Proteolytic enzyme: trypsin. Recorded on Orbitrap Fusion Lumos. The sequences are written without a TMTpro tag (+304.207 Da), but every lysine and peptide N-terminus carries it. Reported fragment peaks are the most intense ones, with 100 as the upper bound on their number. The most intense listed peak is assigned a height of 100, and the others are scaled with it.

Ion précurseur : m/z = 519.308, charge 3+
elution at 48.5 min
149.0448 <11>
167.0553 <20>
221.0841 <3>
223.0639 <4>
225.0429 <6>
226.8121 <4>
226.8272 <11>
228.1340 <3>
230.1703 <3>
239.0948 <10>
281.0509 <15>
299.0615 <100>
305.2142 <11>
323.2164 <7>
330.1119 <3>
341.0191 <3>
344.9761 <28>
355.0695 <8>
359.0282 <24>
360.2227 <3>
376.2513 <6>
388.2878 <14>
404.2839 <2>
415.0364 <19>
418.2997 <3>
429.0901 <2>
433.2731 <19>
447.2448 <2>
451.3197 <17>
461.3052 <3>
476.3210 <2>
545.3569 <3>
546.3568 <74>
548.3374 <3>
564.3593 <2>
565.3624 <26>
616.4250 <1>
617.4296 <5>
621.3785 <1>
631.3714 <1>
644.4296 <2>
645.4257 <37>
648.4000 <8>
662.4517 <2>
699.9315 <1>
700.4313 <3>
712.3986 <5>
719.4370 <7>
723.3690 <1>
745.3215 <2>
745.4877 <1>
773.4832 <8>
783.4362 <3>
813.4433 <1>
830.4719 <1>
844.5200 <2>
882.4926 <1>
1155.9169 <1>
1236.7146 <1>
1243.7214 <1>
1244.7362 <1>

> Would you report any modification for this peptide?
Yes. What should be reported: oxidation on M7.

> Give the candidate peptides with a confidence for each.
AGLVQAM(ox)NK, 0.99

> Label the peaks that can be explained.
y1 451.3197, y2 565.3624, y3 712.3986, y4 783.4362, b1 376.2513, b2 433.2731, b3 546.3568, b4 645.4257, b5 773.4832, b6 844.5200, y2-NH3 548.3374, y3-CH4SO 648.4000, y4-CH4SO 719.4370, a4 617.4296, a5 745.4877, cleaved tag 305.2142

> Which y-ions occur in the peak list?
y1, y2, y3 and y4.

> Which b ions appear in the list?
b1, b2, b3, b4, b5 and b6.

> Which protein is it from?
Adventurous gliding motility protein R (B9G79_14325, A0A1Z3NDL7), residues 79 to 87 (shared; other genes: 1).